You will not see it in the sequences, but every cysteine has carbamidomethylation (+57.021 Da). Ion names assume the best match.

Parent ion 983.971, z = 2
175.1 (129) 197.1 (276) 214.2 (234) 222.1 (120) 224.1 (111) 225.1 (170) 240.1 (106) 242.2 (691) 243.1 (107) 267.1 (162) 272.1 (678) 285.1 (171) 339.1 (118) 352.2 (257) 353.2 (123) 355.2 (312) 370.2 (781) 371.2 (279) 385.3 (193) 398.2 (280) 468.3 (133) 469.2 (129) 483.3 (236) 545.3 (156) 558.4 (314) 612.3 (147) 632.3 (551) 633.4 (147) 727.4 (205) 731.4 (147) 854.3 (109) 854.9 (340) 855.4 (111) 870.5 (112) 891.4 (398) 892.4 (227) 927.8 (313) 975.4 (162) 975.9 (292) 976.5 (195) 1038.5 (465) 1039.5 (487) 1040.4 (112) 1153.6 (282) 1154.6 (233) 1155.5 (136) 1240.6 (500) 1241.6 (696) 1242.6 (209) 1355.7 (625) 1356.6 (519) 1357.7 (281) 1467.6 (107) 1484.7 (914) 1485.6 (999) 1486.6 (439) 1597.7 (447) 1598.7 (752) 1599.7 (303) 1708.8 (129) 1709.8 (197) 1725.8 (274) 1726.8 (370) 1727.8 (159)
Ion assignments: 175.1: y1; 272.1: y2; 385.3: y3; 545.3: y4; 632.3: y5; 731.4: y6; 891.4: y7; 1038.5: y8; 1153.6: y9; 1240.6: y10; 1355.7: y11; 1484.7: y12; 1597.7: y13; 1725.8: y14; 927.8: y15^2; 242.2: b2; 370.2: b3; 483.3: b4; 612.3: b5; 727.4: b6; 1467.6: y12-NH3; 1708.8: y14-NH3; 224.1: b2-H2O; 225.1: b2-NH3; 352.2: b3-H2O; 214.2: a2; 975.9: parent-NH3^2; 371.2: b3+i; 633.4: y5+i; 892.4: y7+i; 1154.6: y9+i; 1356.6: y11+i; 1485.6: y12+i
Proposed peptide: LKQIEDSDFCVSCIPR (99%)
Modified residues: only the fixed ones | Chemical formula: C83H135N23O28S2 | Calculated mass: 1965.9288 Da | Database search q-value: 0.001 | Observed mass: 1965.927 Da

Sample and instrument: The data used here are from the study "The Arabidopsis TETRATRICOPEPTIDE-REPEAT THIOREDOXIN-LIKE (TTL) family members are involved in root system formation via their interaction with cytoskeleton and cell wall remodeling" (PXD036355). The sample analysed here came from Arabidopsis thaliana. Conditions of this sample: material: seedlings (2-week-old); extract: anti-GFP immunoprecipitate. Proteins were digested with trypsin. Acquisition was done on Orbitrap Fusion. Expect fragment mass errors of up to 0.5 m/z.